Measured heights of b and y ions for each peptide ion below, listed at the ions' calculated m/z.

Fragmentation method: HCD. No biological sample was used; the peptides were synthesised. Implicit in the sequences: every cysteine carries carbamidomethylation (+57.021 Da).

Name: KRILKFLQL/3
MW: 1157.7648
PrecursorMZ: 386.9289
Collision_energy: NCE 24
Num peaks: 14
132.102 68 y(1)
260.160 4 y(2)
285.203 1 b(2)
320.237 3 b(5) 2+
381.250 100 y(6) 2+
393.771 7 b(6) 2+
398.287 2 b(3)
450.313 43 b(7) 2+
511.371 9 b(4)
514.342 96 b(8) 2+
515.842 5 y(8) 2+
639.466 6 b(5)
648.408 3 y(5)
786.535 3 b(6)

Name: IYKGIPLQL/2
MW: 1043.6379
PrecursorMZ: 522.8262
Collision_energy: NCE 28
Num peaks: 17
132.102 23 y(1)
260.160 47 y(2)
277.155 17 b(2)
336.708 41 b(6) 2+
373.245 6 y(3)
393.250 16 b(7) 2+
405.250 5 b(3)
457.279 16 b(8) 2+
462.271 28 b(4)
470.297 90 y(4)
575.355 100 b(5)
583.381 2 y(5)
672.408 33 b(6)
768.498 34 y(7)
785.492 100 b(7)
913.551 25 b(8)
931.561 24 y(8)

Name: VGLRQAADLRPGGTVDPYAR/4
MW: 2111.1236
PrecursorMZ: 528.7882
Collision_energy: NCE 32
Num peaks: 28
157.097 2 b(2)
175.119 6 y(1)
246.156 6 y(2)
253.640 24 y(4) 2+
311.153 4 y(5) 2+
406.225 1 b(8) 2+
409.219 15 y(3)
426.282 1 b(4)
506.272 100 y(4)
516.759 1 y(10) 2+
540.817 5 b(10) 2+
554.341 3 b(5)
614.990 2 y(17) 3+
621.299 14 y(5)
625.378 4 b(6)
646.365 9 b(13) 2+
651.352 27 y(12) 2+
652.685 8 y(18) 3+
671.692 48 y(19) 3+
696.889 47 b(14) 2+
708.865 10 y(13) 2+
720.367 1 y(6)
744.384 4 y(14) 2+
746.423 11 b(15) 2+
779.902 1 y(15) 2+
803.937 20 b(16) 2+
811.442 14 b(8)
1032.511 2 y(10)

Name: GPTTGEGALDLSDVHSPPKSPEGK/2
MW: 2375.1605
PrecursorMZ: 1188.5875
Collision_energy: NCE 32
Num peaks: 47
155.081 5 b(2)
204.134 8 y(2)
256.129 4 b(3)
333.177 2 y(3)
357.177 3 b(4)
414.198 2 b(5)
430.230 35 y(4)
517.262 26 y(5)
543.241 7 b(6)
600.262 2 b(7)
639.328 1 y(12) 2+
645.357 3 y(6)
671.299 6 b(8)
739.386 3 y(14) 2+
742.409 11 y(7)
784.384 6 b(9)
839.462 100 y(8)
853.441 2 y(16) 2+
899.411 14 b(10)
917.471 7 y(18) 2+
926.494 27 y(9)
973.976 3 b(20) 2+
981.992 2 y(19) 2+
1010.503 6 y(20) 2+
1012.495 4 b(11)
1061.027 6 y(21) 2+
1063.553 17 y(10)
1087.024 4 b(22) 2+
1099.527 1 b(12)
1111.550 3 y(22) 2+
1115.535 2 b(23) 2+
1160.077 1 y(23) 2+
1162.621 17 y(11)
1214.554 9 b(13)
1277.648 6 y(12)
1313.622 2 b(14)
1364.680 11 y(13)
1450.681 11 b(15)
1477.765 12 y(14)
1537.713 27 b(16)
1592.792 10 y(15)
1634.766 1 b(17)
1705.875 6 y(16)
1776.913 2 y(17)
1833.934 6 y(18)
1859.913 2 b(19)
1946.945 2 b(20)

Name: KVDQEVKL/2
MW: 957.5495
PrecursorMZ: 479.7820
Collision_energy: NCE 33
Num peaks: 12
132.102 23 y(1)
228.171 35 b(2)
260.197 100 y(2)
343.198 19 b(3)
359.265 27 y(3)
488.308 4 y(4)
600.299 54 b(5)
616.366 15 y(5)
699.367 85 b(6)
731.393 50 y(6)
827.462 12 b(7)
830.462 35 y(7)

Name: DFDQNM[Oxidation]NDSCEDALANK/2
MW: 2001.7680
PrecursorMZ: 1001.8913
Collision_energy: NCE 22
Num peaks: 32
147.113 12 y(1)
261.156 51 y(2)
263.103 8 b(2)
332.193 100 y(3)
378.130 9 b(3)
445.277 35 y(4)
506.188 12 b(4)
516.314 17 y(5)
620.231 12 b(5)
631.341 17 y(6)
749.301 11 y(13) 2+
760.384 11 y(7)
767.266 14 b(6)
813.330 21 y(14) 2+
870.844 32 y(15) 2+
881.309 6 b(7)
920.414 13 y(8)
944.378 2 y(16) 2+
996.336 9 b(8)
1007.446 23 y(9)
1083.368 4 b(9)
1122.473 15 y(10)
1236.516 21 y(11)
1243.399 2 b(10)
1372.442 4 b(11)
1383.552 13 y(12)
1487.469 4 b(12)
1497.594 16 y(13)
1558.506 8 b(13)
1671.590 11 b(14)
1742.627 6 b(15)
1856.670 1 b(16)

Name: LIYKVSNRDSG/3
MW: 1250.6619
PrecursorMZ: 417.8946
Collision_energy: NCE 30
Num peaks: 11
163.071 3 y(2)
227.175 6 b(2)
431.723 43 y(8) 2+
434.199 3 y(4)
513.254 51 y(9) 2+
548.242 6 y(5)
569.796 17 y(10) 2+
635.274 53 y(6)
734.343 100 y(7)
862.438 22 y(8)
1025.501 2 y(9)

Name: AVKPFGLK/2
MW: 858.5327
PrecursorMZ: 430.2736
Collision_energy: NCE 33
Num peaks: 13
147.113 46 y(1)
171.113 12 b(2)
260.197 9 y(2)
281.173 2 y(5) 2+
299.208 2 b(3)
317.218 22 y(3)
345.221 14 y(6) 2+
464.287 17 y(4)
543.329 19 b(5)
561.340 100 y(5)
600.350 9 b(6)
689.434 53 y(6)
788.503 5 y(7)

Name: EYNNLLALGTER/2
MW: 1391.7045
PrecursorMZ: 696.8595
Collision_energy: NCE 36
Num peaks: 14
175.119 21 y(1)
293.113 6 b(2)
304.162 4 y(2)
405.209 4 y(3)
407.156 4 b(3)
462.231 37 y(4)
521.199 4 b(4)
575.315 34 y(5)
634.283 4 b(5)
646.352 81 y(6)
759.436 100 y(7)
872.520 23 y(8)
986.563 17 y(9)
1100.606 19 y(10)

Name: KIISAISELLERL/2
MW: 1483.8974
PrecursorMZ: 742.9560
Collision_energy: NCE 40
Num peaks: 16
242.186 20 b(2)
288.203 25 y(2)
355.270 16 b(3)
417.246 9 y(3)
442.302 4 b(4)
513.340 7 b(5)
530.330 12 y(4)
626.424 4 b(6)
643.414 21 y(5)
772.456 9 y(6)
859.488 54 y(7)
972.572 32 y(8)
1043.609 27 y(9)
1130.642 100 y(10)
1243.726 73 y(11)
1356.810 11 y(12)

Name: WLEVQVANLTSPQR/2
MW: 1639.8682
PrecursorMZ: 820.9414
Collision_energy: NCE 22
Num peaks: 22
175.119 7 y(1)
300.171 41 b(2)
400.230 62 y(3)
429.213 62 b(3)
487.262 86 y(4)
528.282 38 b(4)
588.310 48 y(5)
656.340 31 b(5)
671.360 10 y(12) 2+
701.394 21 y(6)
755.409 38 b(6)
815.437 48 y(7)
826.446 17 b(7)
886.474 100 y(8)
940.489 7 b(8)
985.543 59 y(9)
1053.573 17 b(9)
1113.601 66 y(10)
1154.620 24 b(10)
1212.670 34 y(11)
1241.652 10 b(11)
1341.712 34 y(12)

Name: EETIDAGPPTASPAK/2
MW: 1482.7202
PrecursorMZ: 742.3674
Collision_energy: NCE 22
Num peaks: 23
147.113 3 y(1)
259.092 12 b(2)
315.203 22 y(3)
360.140 22 b(3)
384.716 1 y(8) 2+
402.235 13 y(4)
506.259 2 y(11) 2+
562.801 4 y(12) 2+
574.320 1 y(6)
588.251 12 b(5)
613.325 18 y(13) 2+
659.288 14 b(6)
671.372 4 y(7)
716.310 15 b(7)
768.425 78 y(8)
825.446 100 y(9)
896.484 44 y(10)
1011.511 88 y(11)
1082.500 3 b(11)
1124.595 16 y(12)
1169.532 6 b(12)
1225.642 12 y(13)
1337.622 2 b(14)

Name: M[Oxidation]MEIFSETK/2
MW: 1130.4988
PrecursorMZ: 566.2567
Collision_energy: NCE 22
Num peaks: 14
147.113 8 y(1)
248.160 32 y(2)
279.083 78 b(2)
377.203 7 y(3)
408.126 62 b(3)
464.235 34 y(4)
521.210 34 b(4)
611.304 82 y(5)
668.278 10 b(5)
724.388 79 y(6)
755.310 2 b(6)
853.430 100 y(7)
884.353 5 b(7)
984.471 17 y(8)

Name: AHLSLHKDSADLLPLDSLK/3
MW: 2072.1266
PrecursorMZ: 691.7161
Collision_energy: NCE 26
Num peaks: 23
147.113 5 y(1)
209.103 60 b(2)
322.187 20 b(3)
336.700 10 y(6) 2+
347.229 10 y(3)
394.232 10 b(7) 2+
451.746 10 b(8) 2+
495.262 5 b(9) 2+
530.780 15 b(10) 2+
588.294 20 b(11) 2+
644.836 35 b(12) 2+
659.362 5 b(6)
672.393 100 y(6)
701.378 70 b(13) 2+
707.893 10 y(13) 2+
776.422 10 y(14) 2+
785.477 25 y(7)
832.965 5 y(15) 2+
876.481 30 y(16) 2+
898.561 10 y(8)
933.023 55 y(17) 2+
1013.588 15 y(9)
1286.684 5 y(12)